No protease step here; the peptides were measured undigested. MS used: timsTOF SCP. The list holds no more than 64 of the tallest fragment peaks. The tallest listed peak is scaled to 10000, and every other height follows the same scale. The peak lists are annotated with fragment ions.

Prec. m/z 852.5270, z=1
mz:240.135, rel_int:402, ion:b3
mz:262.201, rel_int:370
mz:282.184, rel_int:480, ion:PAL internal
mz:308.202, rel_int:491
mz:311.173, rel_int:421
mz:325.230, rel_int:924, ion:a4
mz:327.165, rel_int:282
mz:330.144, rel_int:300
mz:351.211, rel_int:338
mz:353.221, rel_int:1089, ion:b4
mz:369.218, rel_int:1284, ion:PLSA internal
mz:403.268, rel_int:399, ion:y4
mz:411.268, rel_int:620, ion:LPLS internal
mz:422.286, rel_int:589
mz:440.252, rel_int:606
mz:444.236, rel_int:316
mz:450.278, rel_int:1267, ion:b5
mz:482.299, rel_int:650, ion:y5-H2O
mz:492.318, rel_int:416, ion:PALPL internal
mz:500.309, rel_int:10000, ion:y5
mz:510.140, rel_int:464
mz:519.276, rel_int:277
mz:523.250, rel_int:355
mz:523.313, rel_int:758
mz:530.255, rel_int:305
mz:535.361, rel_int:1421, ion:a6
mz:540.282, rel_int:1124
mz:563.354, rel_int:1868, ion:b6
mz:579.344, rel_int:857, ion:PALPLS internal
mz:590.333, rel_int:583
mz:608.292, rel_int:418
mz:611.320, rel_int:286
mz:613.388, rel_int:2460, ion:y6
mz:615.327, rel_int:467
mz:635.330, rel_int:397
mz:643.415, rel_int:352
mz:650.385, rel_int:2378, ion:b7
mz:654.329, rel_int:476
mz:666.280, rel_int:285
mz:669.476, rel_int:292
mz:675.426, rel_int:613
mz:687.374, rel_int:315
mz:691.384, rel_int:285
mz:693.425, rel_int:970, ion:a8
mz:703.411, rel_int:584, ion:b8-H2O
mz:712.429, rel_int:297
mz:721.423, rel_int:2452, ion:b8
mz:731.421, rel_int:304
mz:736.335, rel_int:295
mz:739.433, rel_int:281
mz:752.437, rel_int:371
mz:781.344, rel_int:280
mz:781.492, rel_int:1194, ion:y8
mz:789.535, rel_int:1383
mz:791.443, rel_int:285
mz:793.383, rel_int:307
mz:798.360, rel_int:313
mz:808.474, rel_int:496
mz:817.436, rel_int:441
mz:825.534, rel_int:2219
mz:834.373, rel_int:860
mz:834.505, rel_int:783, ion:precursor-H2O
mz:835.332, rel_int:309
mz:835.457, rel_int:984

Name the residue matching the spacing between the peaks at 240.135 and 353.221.
The residue matching the gap of 113.086 is leucine or isoleucine (L/I), residue mass 113.084.

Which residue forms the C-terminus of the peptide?
Leucine or isoleucine, i.e. L/I.

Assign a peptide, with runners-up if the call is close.
APALPLSAI
Est. probability: 99%